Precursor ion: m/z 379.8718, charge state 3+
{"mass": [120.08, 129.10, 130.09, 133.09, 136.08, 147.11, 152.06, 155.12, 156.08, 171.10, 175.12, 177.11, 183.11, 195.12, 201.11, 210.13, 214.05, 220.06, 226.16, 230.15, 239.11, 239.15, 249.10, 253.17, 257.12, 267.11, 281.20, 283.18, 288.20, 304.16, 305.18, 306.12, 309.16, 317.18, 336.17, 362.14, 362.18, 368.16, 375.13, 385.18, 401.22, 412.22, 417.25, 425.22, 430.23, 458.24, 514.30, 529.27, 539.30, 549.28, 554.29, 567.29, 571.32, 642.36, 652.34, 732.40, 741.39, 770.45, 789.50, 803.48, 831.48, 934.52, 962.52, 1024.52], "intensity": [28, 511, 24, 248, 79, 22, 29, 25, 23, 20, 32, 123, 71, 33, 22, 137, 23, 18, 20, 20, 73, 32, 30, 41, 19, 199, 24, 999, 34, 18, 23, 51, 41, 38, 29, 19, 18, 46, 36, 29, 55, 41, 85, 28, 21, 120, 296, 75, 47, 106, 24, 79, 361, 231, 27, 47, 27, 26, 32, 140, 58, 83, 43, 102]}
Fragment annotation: 288.20 is y2 +RL | 417.25 is y3 +E | 514.30 is y4 +P | 571.32 is y5 +G | 642.36 is y6 +A | 770.45 is y7 +K | 267.11 is b2 +HE | 368.16 is b3 +T | 567.29 is b5 +KA | 554.29 is y5-NH3 | 249.10 is b2-H2O | 549.28 is b5-H2O | 239.11 is a2 | 539.30 is a5 | 430.23 is int ETKA
Candidate peptides:
* HETKAGPERL | almost certain, 99%
Modified residues: none; Molecular formula: C48H80N16O16; Explained intensity: 30%; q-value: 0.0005; Protein: RNA polymerase I-specific transcription initiation factor RRN3 (RRN3, Q9NYV6); Location: 294-303; Neutral mass: 1136.594 Da; Order not fixed by the main ion series: H1-E2, R9-L10

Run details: Derived from Homo sapiens. Recorded for this sample: material: lung tumor tissue; clinical group: non-small cell lung carcinoma; extract: MHC class I immunoprecipitation (W6/32), eluted peptides. No protease was added before measurement. Spectrometer: orbitrap.